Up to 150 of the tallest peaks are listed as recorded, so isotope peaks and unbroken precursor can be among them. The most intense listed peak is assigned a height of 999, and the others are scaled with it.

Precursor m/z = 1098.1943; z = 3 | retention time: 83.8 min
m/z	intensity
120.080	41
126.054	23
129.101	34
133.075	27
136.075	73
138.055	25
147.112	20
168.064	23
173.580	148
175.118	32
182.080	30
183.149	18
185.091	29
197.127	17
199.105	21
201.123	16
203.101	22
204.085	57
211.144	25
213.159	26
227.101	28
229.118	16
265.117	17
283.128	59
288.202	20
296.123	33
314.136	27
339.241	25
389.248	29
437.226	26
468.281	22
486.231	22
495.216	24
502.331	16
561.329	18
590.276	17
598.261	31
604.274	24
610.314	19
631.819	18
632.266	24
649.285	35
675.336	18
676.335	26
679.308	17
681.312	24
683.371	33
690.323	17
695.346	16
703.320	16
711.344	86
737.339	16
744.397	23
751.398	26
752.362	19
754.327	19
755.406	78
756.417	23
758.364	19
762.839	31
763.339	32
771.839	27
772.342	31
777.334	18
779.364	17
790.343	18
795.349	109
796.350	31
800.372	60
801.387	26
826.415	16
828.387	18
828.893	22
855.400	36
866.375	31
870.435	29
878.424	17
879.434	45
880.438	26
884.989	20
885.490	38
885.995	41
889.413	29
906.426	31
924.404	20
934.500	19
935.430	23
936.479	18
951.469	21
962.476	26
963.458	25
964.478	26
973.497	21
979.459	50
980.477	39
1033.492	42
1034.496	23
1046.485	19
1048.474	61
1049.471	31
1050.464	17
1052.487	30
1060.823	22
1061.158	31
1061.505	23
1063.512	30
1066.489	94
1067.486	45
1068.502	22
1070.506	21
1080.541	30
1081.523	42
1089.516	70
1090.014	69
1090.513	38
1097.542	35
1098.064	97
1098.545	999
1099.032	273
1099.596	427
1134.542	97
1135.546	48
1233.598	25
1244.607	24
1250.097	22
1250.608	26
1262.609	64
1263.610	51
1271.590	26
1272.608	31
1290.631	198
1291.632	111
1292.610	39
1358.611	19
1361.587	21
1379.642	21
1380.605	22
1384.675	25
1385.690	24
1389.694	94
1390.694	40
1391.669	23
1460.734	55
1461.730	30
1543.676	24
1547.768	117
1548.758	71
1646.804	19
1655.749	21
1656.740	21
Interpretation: WLHGNEELSPESYLVFEPLKEPGEGATTY (confident, 99%)
Precursor error: -0.0 ppm
Residues the ladder does not order: W1-H3, G4-E6, P10-E11, V15-F16, P18-L19, P22-T27
Peak annotations:
m/z 1547.768: b28-NH3(2+)
m/z 795.349: y8
m/z 1066.489: b9
m/z 136.075: imm(Y)
m/z 1262.609: y12
m/z 1048.474: b9-H2O
m/z 283.128: y2
m/z 1263.610: y12 iso1
m/z 979.459: b8
m/z 1067.486: b9 iso1
m/z 120.080: imm(F)
m/z 1292.610: b11
m/z 296.123: internal-SPE-H2O
m/z 763.339: b13-NH3(2+)
m/z 866.375: b7
m/z 796.350: y8 iso1
m/z 1049.471: b9-H2O iso1
m/z 762.839: b13-H2O(2+)
m/z 772.342: b13(2+) iso1
m/z 182.080: y1
m/z 1052.487: y10
m/z 314.136: internal-SPE
m/z 771.839: b13(2+)
m/z 437.226: b3
m/z 681.312: b12-H2O(2+)
m/z 1244.607: y12-H2O
m/z 1391.669: y13
m/z 468.281: internal-EPLK
m/z 828.893: b14(2+) iso1
m/z 1656.740: b14 iso1
m/z 1361.587: b12-H2O
m/z 951.469: b16(2+)
m/z 1379.642: b12
m/z 1655.749: b14
m/z 924.404: y9
m/z 828.387: b14(2+)
m/z 631.819: y12(2+)
m/z 777.334: y8-H2O
m/z 265.117: y2-H2O
m/z 590.276: b5-H2O
m/z 690.323: b12(2+)
m/z 737.339: b6

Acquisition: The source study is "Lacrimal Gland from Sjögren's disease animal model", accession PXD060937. organism=Mus musculus. Lacrimal glands lysed in 8 M urea buffer, sonicated; 200 µg protein digested with trypsin/Lys-C on S-Trap; nanoLC (C18, 120 min gradient) on Orbitrap Fusion, DDA top-20 HCD, label-free quantitation. Recorded for this sample: material: lacrimal gland; strain: NOR/LtJ (NOD-derived); health: Sjögren's disease model (dry eye); time: 38 weeks of age; extract: urea lysate, S-Trap tryptic digest. Proteins were proteolysed with trypsin. MS2 spectra: HCD, acquired on Orbitrap Fusion ETD.